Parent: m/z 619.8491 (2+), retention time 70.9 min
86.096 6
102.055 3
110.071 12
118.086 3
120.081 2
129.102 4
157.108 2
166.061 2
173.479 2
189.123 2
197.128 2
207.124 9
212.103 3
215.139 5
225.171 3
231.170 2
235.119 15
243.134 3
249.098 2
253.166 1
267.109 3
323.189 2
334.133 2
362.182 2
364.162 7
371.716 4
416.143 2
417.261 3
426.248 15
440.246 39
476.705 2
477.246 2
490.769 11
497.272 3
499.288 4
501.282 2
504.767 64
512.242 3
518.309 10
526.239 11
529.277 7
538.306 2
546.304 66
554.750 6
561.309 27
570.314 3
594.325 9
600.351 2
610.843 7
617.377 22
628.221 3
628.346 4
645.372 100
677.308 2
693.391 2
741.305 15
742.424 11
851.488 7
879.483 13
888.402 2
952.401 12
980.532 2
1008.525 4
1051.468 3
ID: RLFEVPHELV [confident]
Mods: none | Elemental formula: C58H91N15O15 | Precursor mass error: +1.4 ppm | Intensity explained: 80% | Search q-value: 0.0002 | Source protein: StAR-related lipid transfer protein 13 (STARD13, Q9Y3M8) | Position in protein: 866-875 | Measured neutral mass: 1237.684 Da | Order not shown by the fragments: R1-F3
What each peak is:
b5	645.372
b4	546.304
b8++	504.767
b7++	440.246
b9++	561.309
a5	617.377
PH internal	235.119
b7	879.483
imm. H	110.071
b6	742.424
a4	518.309
PH-CO internal	207.124
y5	594.325
PHE internal	364.162
prec-H2O++	610.843
b4-NH3	529.277
a7	851.488
imm. L/I	86.096
EL-CO internal	215.139
b8	1008.525
b5-NH3	628.346
b6++	371.716
b3	417.261
HE internal	267.109
imm. E	102.055
y4	497.272
y1	118.086
EL internal	243.134
VP internal	197.128
PHEL internal	477.246
y2	231.170
imm. F	120.081
y6	693.391
HE-H2O internal	249.098
a8	980.532
b5++	323.189
b2-NH3	253.166
Probably mixed in: HMM(+15.99)PDLPNVGL/2 at m/z 620.30, with y2 189.123, b3 416.143, y5 499.288, b5 628.221, b6 741.305, b8 952.401, b9 1051.468

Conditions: Taxonomy: Homo sapiens. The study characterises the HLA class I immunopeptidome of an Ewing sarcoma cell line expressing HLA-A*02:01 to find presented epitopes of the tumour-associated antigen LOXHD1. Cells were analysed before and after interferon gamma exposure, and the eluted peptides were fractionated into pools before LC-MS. Sample conditions: run type: fraction series; strain: SK-N-MC expressing HLA-A*02:01; material: cells; health: Ewing sarcoma; treatment: interferon gamma; dose: 100 IU/mL; time: 24 h; extract: HLA class I peptides (bb7.2 immunoprecipitation); fraction: 6. Enzyme field: none; sample not digested. Spectra from Orbitrap Fusion, fragmentation method HCD.